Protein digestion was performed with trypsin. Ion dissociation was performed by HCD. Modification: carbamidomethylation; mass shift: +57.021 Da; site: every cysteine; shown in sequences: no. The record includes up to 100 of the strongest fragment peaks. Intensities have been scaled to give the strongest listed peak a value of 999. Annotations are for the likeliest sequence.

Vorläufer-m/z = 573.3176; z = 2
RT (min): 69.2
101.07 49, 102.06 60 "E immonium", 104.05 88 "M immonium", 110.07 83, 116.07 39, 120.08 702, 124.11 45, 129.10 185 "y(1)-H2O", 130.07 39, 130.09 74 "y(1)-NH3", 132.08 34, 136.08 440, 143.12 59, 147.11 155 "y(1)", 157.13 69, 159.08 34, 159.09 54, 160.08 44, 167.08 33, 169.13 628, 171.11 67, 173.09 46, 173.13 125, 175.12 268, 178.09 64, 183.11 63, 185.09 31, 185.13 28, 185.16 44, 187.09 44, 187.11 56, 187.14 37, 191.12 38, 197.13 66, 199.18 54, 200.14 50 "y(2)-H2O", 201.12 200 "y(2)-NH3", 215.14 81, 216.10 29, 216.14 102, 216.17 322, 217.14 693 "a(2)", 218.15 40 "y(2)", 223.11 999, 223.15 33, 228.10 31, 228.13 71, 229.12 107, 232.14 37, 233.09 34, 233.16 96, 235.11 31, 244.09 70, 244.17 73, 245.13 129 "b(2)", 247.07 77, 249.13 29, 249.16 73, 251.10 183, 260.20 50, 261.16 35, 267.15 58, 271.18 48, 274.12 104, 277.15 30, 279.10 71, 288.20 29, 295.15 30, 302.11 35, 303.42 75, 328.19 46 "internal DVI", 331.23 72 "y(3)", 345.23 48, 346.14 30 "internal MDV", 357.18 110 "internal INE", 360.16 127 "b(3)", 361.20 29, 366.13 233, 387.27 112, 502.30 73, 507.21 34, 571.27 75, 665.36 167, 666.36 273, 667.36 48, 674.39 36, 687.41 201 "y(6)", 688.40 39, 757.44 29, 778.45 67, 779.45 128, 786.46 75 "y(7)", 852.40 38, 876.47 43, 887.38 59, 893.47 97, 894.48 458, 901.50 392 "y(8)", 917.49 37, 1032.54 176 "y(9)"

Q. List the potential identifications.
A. IMDVINELAK
How sure: 99%
Also possible: none in contention

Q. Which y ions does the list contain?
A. y1, y2, y3, y6, y7, y8 and y9.